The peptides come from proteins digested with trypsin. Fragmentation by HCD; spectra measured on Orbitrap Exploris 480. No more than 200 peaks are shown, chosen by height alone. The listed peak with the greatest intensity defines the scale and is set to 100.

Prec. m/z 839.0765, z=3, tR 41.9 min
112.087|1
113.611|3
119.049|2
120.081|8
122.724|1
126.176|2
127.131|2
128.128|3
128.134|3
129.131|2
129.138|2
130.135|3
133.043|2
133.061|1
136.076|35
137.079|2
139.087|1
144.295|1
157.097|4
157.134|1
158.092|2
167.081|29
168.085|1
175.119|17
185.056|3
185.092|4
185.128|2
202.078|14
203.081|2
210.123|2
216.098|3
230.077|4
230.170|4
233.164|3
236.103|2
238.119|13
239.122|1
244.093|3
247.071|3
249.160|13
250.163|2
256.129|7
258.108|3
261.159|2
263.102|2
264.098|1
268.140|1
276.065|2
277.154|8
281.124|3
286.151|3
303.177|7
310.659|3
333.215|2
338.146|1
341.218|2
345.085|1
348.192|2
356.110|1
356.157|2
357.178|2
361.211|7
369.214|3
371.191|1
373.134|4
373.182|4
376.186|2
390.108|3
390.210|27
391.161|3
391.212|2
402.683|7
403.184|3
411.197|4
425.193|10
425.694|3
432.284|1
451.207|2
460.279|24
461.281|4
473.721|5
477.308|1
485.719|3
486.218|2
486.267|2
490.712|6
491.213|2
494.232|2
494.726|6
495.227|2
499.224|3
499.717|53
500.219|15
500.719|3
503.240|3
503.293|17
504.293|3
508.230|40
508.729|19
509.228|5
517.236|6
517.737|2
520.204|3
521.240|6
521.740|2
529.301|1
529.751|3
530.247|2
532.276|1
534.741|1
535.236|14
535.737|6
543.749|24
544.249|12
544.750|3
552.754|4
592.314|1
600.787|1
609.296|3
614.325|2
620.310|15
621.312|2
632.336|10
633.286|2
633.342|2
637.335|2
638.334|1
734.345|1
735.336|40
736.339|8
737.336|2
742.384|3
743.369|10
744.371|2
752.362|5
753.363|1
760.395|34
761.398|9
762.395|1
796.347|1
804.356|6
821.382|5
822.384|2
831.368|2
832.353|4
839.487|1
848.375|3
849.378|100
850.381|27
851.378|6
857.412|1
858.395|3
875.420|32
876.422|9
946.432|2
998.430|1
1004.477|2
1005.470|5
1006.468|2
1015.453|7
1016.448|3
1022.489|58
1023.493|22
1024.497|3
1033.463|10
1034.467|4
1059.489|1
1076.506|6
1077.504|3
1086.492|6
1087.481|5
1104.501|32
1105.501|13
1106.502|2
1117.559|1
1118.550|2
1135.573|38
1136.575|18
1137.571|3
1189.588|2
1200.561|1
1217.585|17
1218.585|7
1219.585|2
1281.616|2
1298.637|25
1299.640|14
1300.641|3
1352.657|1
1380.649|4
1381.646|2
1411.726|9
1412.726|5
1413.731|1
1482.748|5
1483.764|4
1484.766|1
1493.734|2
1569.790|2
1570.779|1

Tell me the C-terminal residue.
R (arginine).

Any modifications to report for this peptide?
Yes. Reportable: a TMT 6/10/11-plex tag on the N-terminus and carbamidomethylation on C3.

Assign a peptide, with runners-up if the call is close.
{"[+229.1629]-MVC[+57.0215]DNPSALYLFDQELSQR": "99%"}

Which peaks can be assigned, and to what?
[(175.119, "y1+"), (303.177, "y2+"), (390.210, "y3+"), (503.293, "y4+"), (632.336, "y5+"), (760.395, "y6+"), (875.420, "y7+"), (1022.489, "y8+"), (1135.573, "y9+"), (1298.637, "y10+"), (1411.726, "y11+"), (1482.748, "y12+"), (1569.790, "y13+"), (361.211, "b1+"), (460.279, "b2+"), (620.310, "b3+"), (735.336, "b4+"), (849.378, "b5+"), (946.432, "b6+"), (1033.463, "b7+"), (1104.501, "b8+"), (1217.585, "b9+"), (1380.649, "b10+"), (1493.734, "b11+"), (158.092, "y1-NH3+"), (286.151, "y2-NH3+"), (373.182, "y3-NH3+"), (486.267, "y4-NH3+"), (614.325, "y5-H2O+"), (742.384, "y6-H2O+"), (743.369, "y6-NH3+"), (857.412, "y7-H2O+"), (858.395, "y7-NH3+"), (1004.477, "y8-H2O+"), (1005.470, "y8-NH3+"), (503.240, "y8-NH3++"), (1117.559, "y9-H2O+"), (1118.550, "y9-NH3+"), (1281.616, "y10-NH3+"), (831.368, "b5-H2O+"), (832.353, "b5-NH3+"), (1015.453, "b7-H2O+"), (1086.492, "b8-H2O+"), (1087.481, "b8-NH3+"), (1200.561, "b9-NH3+"), (333.215, "a1+"), (432.284, "a2+"), (592.314, "a3+"), (821.382, "a5+"), (1076.506, "a8+"), (1189.588, "a9+"), (1352.657, "a10+"), (157.097, "int(PS-CO)"), (157.134, "int(AL-CO)"), (167.081, "int(PS-H2O)"), (185.092, "int(PS)"), (185.128, "int(AL)"), (216.098, "int(SQ)"), (230.077, "int(DN)"), (233.164, "int(LF-CO)"), (238.119, "int(PSA-H2O)"), (244.093, "int(DQ)"), (249.160, "int(LY-CO)"), (256.129, "int(PSA)"), (258.108, "int(QE)"), (261.159, "int(LF)"), (263.102, "int(FD)"), (276.065, "int(C[+57.0215]D)"), (277.154, "int(LY)"), (348.192, "int(ALY)"), (369.214, "int(PSAL)"), (371.191, "int(QEL)"), (373.134, "int(DQE)"), (376.186, "int(LFD)"), (390.108, "int(C[+57.0215]DN)"), (391.161, "int(FDQ)"), (486.218, "int(DQEL)"), (520.204, "int(FDQE)"), (532.276, "int(PSALY)"), (112.087, "immonium R-NH3"), (120.081, "immonium F"), (133.043, "immonium C(cam)"), (136.076, "immonium Y"), (230.170, "intact tag"), (127.131, "reporter ion"), (128.128, "reporter ion"), (128.134, "reporter ion"), (129.131, "reporter ion"), (129.138, "reporter ion"), (130.135, "reporter ion"), (137.079, "immonium Y isotope"), (168.085, "int(PS-H2O) isotope"), (239.122, "int(PSA-H2O) isotope"), (250.163, "int(LY-CO) isotope"), (391.212, "y3+ isotope"), (461.281, "b2+ isotope"), (504.293, "y4+ isotope"), (621.312, "b3+ isotope"), (633.342, "y5+ isotope"), (736.339, "b4+ isotope"), (737.336, "b4+ 2nd isotope"), (744.371, "y6-NH3+ isotope"), (761.398, "y6+ isotope"), (762.395, "y6+ 2nd isotope"), (822.384, "a5+ isotope"), (850.381, "b5+ isotope"), (851.378, "b5+ 2nd isotope"), (876.422, "y7+ isotope"), (1006.468, "y8-NH3+ isotope"), (1016.448, "b7-H2O+ isotope"), (1023.493, "y8+ isotope"), (1024.497, "y8+ 2nd isotope"), (1034.467, "b7+ isotope"), (1077.504, "a8+ isotope"), (1105.501, "b8+ isotope"), (1106.502, "b8+ 2nd isotope"), (1136.575, "y9+ isotope"), (1137.571, "y9+ 2nd isotope"), (1218.585, "b9+ isotope"), (1219.585, "b9+ 2nd isotope"), (1299.640, "y10+ isotope"), (1300.641, "y10+ 2nd isotope"), (1381.646, "b10+ isotope"), (1412.726, "y11+ isotope"), (1413.731, "y11+ 2nd isotope"), (1483.764, "y12+ isotope"), (1484.766, "y12+ 2nd isotope")]

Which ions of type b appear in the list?
b1, b2, b3, b4, b5, b6, b7, b8, b9, b10 and b11.

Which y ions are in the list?
y1, y2, y3, y4, y5, y6, y7, y8, y9, y10, y11, y12 and y13.